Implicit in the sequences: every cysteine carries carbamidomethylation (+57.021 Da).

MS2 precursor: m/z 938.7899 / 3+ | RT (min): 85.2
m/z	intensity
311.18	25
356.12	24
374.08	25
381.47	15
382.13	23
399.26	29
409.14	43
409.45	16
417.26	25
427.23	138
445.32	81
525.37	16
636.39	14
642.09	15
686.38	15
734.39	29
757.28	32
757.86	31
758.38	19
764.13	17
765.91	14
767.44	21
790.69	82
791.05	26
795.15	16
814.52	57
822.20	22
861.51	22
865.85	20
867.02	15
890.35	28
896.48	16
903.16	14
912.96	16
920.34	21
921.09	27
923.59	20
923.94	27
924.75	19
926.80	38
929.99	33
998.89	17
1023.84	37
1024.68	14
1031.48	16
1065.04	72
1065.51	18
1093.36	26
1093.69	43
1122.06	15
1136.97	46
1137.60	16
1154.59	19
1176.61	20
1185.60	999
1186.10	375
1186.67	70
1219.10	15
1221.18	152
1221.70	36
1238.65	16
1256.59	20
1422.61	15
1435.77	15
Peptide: GASSAAPSGPADSETNAVVVRPPSFWEK
Match confidence: 90%
Modifications: none
Formula: C123H188N34O42
Monoisotopic mass: 2813.3620 Da
Error: -5.0 ppm
Bond coverage: 5 of 27
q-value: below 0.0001
Taxon: Prymnesium parvum
Precursor neutral mass: 2813.348 Da
Explained peaks:
311.18	25	none
356.12	24	b5-18
374.08	25	b5
381.47	15	none
382.13	23	none
399.26	29	none
409.14	43	none
409.45	16	none
417.26	25	a6
427.23	138	b6-18
445.32	81	b6
525.37	16	none
636.39	14	none
642.09	15	none
686.38	15	none
734.39	29	none
757.28	32	none
757.86	31	none
758.38	19	none
764.13	17	none
765.91	14	none
767.44	21	none
790.69	82	y22(3+)
791.05	26	none
795.15	16	none
814.52	57	none
822.20	22	none
861.51	22	none
865.85	20	none
867.02	15	none
890.35	28	none
896.48	16	none
903.16	14	none
912.96	16	none
920.34	21	none
921.09	27	none
923.59	20	none
923.94	27	none
924.75	19	none
926.80	38	none
929.99	33	none
998.89	17	none
1023.84	37	none
1024.68	14	none
1031.48	16	none
1065.04	72	y19(2+)
1065.51	18	none
1093.36	26	none
1093.69	43	y20(2+)
1122.06	15	none
1136.97	46	none
1137.60	16	none
1154.59	19	none
1176.61	20	none
1185.60	999	b14 or y22(2+)
1186.10	375	none
1186.67	70	none
1219.10	15	none
1221.18	152	y23(2+)
1221.70	36	none
1238.65	16	none
1256.59	20	y24(2+)
1422.61	15	none
1435.77	15	none

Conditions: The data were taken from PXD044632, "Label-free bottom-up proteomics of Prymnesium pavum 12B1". The sample is from Prymnesium parvum. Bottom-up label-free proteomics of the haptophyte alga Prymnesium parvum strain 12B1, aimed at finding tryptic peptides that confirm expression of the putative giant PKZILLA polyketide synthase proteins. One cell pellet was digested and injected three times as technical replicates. Conditions of this sample: strain: 12B1; material: lyophilized cell pellet; extract: tryptic peptides (urea/SDS lysate). Enzymatic digestion was performed using trypsin. The peptide ions were fragmented by CID; the mass spectrometer was Orbitrap Fusion. MS2 resolution: low (0.5 m/z tolerance).